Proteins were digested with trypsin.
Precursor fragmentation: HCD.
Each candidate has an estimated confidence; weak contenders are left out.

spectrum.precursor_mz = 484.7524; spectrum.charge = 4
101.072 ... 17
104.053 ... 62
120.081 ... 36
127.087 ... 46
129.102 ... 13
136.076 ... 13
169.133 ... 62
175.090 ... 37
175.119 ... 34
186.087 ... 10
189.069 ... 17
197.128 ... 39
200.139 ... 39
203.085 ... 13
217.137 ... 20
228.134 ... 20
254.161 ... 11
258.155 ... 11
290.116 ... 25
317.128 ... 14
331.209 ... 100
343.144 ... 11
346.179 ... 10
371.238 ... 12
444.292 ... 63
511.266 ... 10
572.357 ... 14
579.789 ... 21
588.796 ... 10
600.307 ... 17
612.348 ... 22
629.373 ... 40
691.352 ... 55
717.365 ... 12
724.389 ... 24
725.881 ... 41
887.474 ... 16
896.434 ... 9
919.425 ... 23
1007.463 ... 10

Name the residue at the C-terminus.
That is arginine (R).

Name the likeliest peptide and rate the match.
1) MGTPVPRPPQDMGQIGVR (0.99)

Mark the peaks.
175.119 -> y1; 331.209 -> y3; 444.292 -> y4; 572.357 -> y5; 629.373 -> y6; 725.881 -> y13^2; 189.069 -> b2; 290.116 -> b3; 588.796 -> b11^2; 612.348 -> y6-NH3; 717.365 -> y13-NH3^2; 579.789 -> b11-H2O^2; 169.133 -> int PV-CO; 186.087 -> int GQ; 197.128 -> int PV; 254.161 -> int PR; 317.128 -> int MGQ; 691.352 -> int PRPPQD; 101.072 -> imm. Q; 104.053 -> imm. M

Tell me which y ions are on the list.
y1, y3, y4, y5, y6 and y13.

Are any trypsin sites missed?
Zero missed sites.